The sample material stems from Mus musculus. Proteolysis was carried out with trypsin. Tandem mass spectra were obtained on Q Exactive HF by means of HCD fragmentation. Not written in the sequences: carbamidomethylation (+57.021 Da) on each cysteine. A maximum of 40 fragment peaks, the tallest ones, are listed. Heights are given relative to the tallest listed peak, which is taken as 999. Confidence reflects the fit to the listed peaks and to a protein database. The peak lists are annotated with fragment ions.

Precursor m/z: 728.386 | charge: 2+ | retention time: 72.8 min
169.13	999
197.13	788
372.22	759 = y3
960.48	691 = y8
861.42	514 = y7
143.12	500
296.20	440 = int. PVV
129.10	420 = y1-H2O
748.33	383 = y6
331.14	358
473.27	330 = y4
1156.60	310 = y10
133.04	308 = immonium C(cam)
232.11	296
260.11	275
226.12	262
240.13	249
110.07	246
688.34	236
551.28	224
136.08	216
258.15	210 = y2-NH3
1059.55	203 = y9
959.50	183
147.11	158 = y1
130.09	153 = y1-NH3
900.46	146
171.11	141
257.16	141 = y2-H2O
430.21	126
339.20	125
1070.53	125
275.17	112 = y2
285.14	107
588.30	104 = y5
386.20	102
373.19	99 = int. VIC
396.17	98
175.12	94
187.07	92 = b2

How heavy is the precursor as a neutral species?
1454.757 Da, obtained as 2 × (m/z − 1.00728).

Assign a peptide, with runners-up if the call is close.
ADIPVVICDTPQK (0.90)

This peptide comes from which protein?
Long-chain-fatty-acid--CoA ligase 5 (Acsl5, Q8JZR0), residues 178 to 190.

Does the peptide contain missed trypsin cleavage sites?
No.

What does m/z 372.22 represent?
At m/z 372.22: y3, corresponding to the last 3 residues (PQK), charge 1+.

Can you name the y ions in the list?
y1, y2, y3, y4, y5, y6, y7, y8, y9 and y10.